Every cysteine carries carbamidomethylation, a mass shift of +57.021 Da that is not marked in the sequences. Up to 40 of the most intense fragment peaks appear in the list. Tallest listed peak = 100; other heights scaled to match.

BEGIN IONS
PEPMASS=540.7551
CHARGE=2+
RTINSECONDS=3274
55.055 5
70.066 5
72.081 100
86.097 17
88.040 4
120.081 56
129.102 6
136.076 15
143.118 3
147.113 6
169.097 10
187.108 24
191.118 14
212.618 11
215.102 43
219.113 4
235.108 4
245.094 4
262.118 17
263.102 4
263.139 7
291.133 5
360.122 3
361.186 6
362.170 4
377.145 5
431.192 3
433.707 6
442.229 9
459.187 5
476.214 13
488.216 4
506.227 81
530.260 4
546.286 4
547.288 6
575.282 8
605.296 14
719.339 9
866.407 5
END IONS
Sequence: VDFNVPM(+15.99)DK
ID confidence: very strong
Mods: oxidation on M7; Elemental formula: C47H73N11O16S; Calculated monoisotopic mass: 1079.4957 Da; Precursor mass error: -0.1 ppm; Bonds covered: 5 of 8; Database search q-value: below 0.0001; Protein: Phosphoglycerate kinase (CNAG_03358, J9VQN8); Residues: 23-31; Taxon: Cryptococcus neoformans; Order not fixed by the main ion series: V1-D2, P6-D8
Peak annotations: Imm-V at 72.081, y4 at 506.227, Imm-F at 120.081, b2 at 215.102, a2 at 187.108, internal FN at 262.118, y5 at 605.296, b4 at 476.214, y4-64 at 442.229, y6 at 719.339, b5 at 575.282, a5 at 547.288, y7(2+) at 433.707, y1 at 147.113, internal FNV at 361.186, y1-18 at 129.102, internal DFN at 377.145, y7 at 866.407, b4-17 at 459.187, Imm-P at 70.066, b3 at 362.170, y4-18 at 488.216, internal DF-28 at 235.108, internal PM(+15.99) at 245.094, Imm-D at 88.040, internal DF at 263.102, internal PM(+15.99)D at 360.122

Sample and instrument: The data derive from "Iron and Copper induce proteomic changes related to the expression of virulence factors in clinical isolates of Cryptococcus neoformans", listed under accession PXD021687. Sample from Cryptococcus neoformans VNI. The sample: strain: clinical isolate 2807 (VNI); material: cytoplasmic protein extract of yeast cells; medium: minimal medium. The protein sample was treated with trypsin for digestion. Recorded on Q Exactive HF.